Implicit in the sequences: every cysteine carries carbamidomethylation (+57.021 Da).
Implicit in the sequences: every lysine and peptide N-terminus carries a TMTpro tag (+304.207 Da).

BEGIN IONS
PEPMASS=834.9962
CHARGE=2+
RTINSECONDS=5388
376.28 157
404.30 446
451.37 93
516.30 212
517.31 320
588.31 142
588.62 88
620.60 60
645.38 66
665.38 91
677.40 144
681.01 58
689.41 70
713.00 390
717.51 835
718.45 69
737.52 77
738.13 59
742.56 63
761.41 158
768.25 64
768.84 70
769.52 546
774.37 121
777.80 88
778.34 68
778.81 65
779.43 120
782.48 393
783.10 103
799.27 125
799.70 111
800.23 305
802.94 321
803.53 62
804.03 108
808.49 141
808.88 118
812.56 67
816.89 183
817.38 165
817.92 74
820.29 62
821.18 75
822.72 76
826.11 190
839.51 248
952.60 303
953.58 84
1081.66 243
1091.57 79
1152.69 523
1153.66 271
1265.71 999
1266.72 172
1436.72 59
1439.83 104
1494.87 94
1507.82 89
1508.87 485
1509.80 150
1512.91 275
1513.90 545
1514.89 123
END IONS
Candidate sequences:
  VLAELPPELVER (firm, 99%)
Formula: C70[13C]7H130N16[15N]2O22
Mass error: -0.2 ppm
Matched intensity: 42%
Protein: SyrP-like protein (KY5_0490c, A0A291Q1X4)
Protein positions: 138-149
Taxon: Streptomyces formicae
Neutral mass: 1667.978 Da
Order taken from the database: L9-E11
Peak annotations: 376.28 a1; 404.30 b1; 516.30 y4; 517.31 b2; 588.31 b3; 645.38 y5; 689.41 a4; 717.51 b4; 718.45 b4 iso1; 742.56 y6; 812.56 b5-H2O; 826.11 p-H2O²⁺; 839.51 y7; 952.60 y8; 953.58 y8 iso1; 1081.66 y9; 1152.69 y10; 1265.71 y11; 1494.87 b11

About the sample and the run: Sample organism: Streptomyces formicae. Sample details: material: whole-cell biomass; medium: SFM agar; time: 5 days growth. The digesting enzyme was trypsin. Note that the data were acquired on Orbitrap Eclipse with CID fragmentation. Fragment masses are of low resolution, good to about 0.5 m/z.